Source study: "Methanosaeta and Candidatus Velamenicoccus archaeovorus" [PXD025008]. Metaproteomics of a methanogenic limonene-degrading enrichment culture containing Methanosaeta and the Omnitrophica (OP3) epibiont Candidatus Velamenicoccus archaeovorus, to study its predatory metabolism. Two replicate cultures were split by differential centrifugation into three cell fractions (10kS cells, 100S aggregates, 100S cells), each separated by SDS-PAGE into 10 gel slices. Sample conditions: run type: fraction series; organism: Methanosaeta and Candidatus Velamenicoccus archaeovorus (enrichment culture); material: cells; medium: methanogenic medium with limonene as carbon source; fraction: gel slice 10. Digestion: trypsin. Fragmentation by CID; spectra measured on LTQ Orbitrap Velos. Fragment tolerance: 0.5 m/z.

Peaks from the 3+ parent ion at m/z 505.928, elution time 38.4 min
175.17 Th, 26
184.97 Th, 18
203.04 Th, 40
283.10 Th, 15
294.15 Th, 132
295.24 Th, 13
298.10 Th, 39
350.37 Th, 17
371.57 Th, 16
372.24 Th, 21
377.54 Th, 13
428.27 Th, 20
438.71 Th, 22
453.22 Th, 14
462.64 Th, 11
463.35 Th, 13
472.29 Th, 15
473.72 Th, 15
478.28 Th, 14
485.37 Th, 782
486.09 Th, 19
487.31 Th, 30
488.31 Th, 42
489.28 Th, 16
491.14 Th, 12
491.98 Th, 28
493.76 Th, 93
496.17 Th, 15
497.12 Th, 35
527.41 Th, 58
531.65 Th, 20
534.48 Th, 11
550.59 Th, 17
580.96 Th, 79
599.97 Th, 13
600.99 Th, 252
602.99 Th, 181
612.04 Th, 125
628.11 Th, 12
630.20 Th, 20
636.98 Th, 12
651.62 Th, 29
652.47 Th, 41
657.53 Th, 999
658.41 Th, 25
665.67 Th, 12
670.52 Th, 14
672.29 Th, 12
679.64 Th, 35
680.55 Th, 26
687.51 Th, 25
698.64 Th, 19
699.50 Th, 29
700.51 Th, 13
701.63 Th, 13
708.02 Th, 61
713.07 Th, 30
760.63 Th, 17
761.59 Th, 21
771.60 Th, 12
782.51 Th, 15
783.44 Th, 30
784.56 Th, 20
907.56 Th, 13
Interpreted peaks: 294.15 (y2 +FK); 652.47 (y5 +DKD); 491.98 (y9 2+); 527.41 (y10 2+ +A); 600.99 (y11 2+ +F); 657.53 (y12 2+ +L); 438.71 (y12 3+); 708.02 (y13 2+ +T); 203.04 (b2 +TT); 612.04 (b12 2+); 298.10 (b3-H2O); 602.99 (b12-H2O 2+); 175.17 (a2)
Assignment: TTLFAASTADKDFK
Posterior probability: 0.99
Modifications: none | Molecular formula: C68H106N16O23 | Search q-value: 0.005 | Precursor neutral mass: 1514.762 Da | Order not shown by the fragments: A6-A9, D10-D12, F13-K14